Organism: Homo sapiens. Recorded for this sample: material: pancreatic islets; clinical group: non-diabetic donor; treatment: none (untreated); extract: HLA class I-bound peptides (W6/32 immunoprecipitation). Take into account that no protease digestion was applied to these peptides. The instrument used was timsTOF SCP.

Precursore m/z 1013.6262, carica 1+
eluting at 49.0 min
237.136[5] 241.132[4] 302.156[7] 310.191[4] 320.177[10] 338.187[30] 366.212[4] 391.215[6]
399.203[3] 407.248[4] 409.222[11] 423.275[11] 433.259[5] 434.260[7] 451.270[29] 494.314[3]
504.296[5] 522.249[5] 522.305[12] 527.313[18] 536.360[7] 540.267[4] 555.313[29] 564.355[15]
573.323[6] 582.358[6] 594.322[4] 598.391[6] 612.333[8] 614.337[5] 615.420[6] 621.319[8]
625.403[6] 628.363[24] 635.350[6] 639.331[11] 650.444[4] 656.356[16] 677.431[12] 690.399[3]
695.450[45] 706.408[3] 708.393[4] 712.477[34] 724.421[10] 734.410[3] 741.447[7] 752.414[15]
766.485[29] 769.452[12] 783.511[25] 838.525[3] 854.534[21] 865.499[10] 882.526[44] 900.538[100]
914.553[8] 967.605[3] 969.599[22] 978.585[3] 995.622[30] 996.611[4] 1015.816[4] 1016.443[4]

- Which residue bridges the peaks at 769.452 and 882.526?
  Difference 113.074, in line with leucine or isoleucine (L/I) (residue mass 113.084).

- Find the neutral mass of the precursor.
  Mass (neutral) 1012.619 Da, computed as (m/z − 1.00728) × 1.

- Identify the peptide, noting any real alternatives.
  - VMAPRTLLL, 0.99

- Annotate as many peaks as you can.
  615.420 -> y5; 712.477 -> y6; 783.511 -> y7; 914.553 -> y8; 302.156 -> b3; 399.203 -> b4; 555.313 -> b5; 656.356 -> b6; 769.452 -> b7; 882.526 -> b8; 598.391 -> y5-NH3; 695.450 -> y6-NH3; 766.485 -> y7-NH3; 639.331 -> b6-NH3; 752.414 -> b7-NH3; 865.499 -> b8-NH3; 527.313 -> a5; 628.363 -> a6; 741.447 -> a7; 854.534 -> a8; 995.622 -> parent-H2O; 996.611 -> parent-NH3

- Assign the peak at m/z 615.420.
  The signal at m/z 615.420 is annotated y5: the last 5 residues (RTLLL), charge 1+.

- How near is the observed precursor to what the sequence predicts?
  That is an error of +8.5 ppm, since the calculated m/z is 1013.6176.